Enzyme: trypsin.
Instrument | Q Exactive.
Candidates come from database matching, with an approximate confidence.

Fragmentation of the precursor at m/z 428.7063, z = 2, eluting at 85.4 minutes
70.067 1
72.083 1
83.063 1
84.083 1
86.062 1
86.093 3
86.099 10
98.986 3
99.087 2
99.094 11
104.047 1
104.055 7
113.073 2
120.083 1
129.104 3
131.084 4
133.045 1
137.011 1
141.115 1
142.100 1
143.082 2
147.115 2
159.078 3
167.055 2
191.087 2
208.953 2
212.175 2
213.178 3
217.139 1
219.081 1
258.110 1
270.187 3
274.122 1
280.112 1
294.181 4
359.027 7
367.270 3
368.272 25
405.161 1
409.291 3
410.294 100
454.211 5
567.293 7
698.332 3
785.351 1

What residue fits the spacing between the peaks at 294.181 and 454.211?
The distance between the peaks is 160.030, which fits the residue mass of cysteine (C) with carbamidomethylation, 160.031.

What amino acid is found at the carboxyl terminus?
Residue: lysine (K).

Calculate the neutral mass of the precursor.
The neutral mass is 855.398 Da, from (m/z − 1.00728) × 2.

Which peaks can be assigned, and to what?
y1+ +K = 147.12; y2+ +F = 294.18; y3+ +C(+57.02) = 454.21; y4+ +L = 567.29; y5+ +M = 698.33; b2+ +AS = 159.08; a2+ = 131.08; immonium L/I = 86.10; immonium M = 104.06; immonium F = 120.08

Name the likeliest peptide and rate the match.
ASMLC(+57.02)FK
Probability correct: 0.99

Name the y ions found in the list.
y1, y2, y3, y4 and y5.

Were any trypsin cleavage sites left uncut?
No missed sites.

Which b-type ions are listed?
b2.